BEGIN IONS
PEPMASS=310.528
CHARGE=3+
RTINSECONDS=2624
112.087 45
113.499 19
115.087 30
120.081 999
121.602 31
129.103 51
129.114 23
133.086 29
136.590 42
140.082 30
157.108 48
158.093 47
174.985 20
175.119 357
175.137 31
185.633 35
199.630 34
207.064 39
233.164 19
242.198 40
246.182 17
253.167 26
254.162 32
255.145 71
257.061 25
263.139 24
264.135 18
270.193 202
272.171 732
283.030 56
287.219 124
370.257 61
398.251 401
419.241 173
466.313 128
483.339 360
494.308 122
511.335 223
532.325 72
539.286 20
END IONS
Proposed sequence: RLQLFPR, almost certain, 99%
Elemental formula: C43H72N14O9
Matched intensity: 85%
Bond coverage: 5 of 6
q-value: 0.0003
Protein's organism: Homo sapiens
Annotated peaks: 112.087 [Imm-R-NH3]; 120.081 [Imm-F]; 129.114 [a1]; 136.590 [y2^2+]; 157.108 [y1-H2O]; 158.093 [y1-NH3]; 175.119 [y1]; 199.630 [b3^2+]; 242.198 [a2]; 253.167 [b2-NH3]; 254.162 [y2-H2O]; 255.145 [y2-NH3]; 270.193 [b2]; 272.171 [y2]; 370.257 [a3]; 398.251 [b3]; 419.241 [y3]; 483.339 [a4]; 494.308 [b4-NH3]; 511.335 [b4]; 532.325 [y4]

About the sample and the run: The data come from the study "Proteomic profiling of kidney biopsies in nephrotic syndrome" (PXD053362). The sample analysed here came from Homo sapiens. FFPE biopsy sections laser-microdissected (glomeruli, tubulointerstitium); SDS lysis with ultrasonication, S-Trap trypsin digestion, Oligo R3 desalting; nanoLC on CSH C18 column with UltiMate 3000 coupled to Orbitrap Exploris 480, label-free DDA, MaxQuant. Proteins were subjected to digestion with trypsin. Run on Orbitrap Exploris 480, fragmented with HCD.